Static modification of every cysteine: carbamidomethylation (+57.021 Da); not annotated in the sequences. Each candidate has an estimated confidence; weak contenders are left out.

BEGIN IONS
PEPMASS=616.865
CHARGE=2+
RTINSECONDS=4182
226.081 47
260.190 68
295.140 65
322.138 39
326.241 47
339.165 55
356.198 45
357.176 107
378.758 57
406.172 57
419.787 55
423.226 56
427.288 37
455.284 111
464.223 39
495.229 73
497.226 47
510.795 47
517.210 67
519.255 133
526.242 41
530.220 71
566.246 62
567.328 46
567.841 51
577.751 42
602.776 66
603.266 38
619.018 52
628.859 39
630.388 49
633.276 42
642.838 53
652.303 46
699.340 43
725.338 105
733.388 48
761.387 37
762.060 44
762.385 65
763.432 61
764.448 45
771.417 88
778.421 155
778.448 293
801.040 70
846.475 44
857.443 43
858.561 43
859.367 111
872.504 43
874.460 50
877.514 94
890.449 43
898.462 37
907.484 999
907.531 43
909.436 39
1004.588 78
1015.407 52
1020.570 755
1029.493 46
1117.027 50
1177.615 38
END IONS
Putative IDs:
- VLLEYNQLLK (prob. 0.90)
PTMs: none; Calculated mass: 1231.7176 Da; Bond coverage: 4 of 9; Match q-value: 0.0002; Source protein: Predicted O-methyltransferase YrrM (SAMN05444388_101127, A0A1M5FVL0); Location: 182-191; Taxon: Flavobacterium johnsoniae; Measured neutral mass: 1231.715 Da; Order not fixed by the main ion series: Y5-K10
Fragment ions:
326.241 → b3
406.172 → internal YNQ
427.288 → a4
455.284 → b4
510.795 → y8(2+)
519.255 → internal YNQL
567.328 → y9(2+)
778.448 → y6
890.449 → y7-NH3
907.484 → y7
1020.570 → y8

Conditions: The sample was obtained from Flavobacterium johnsoniae. Experimental condition: medium: CYE medium. The enzyme used for digestion was trypsin. Which instrument? timsTOF Pro.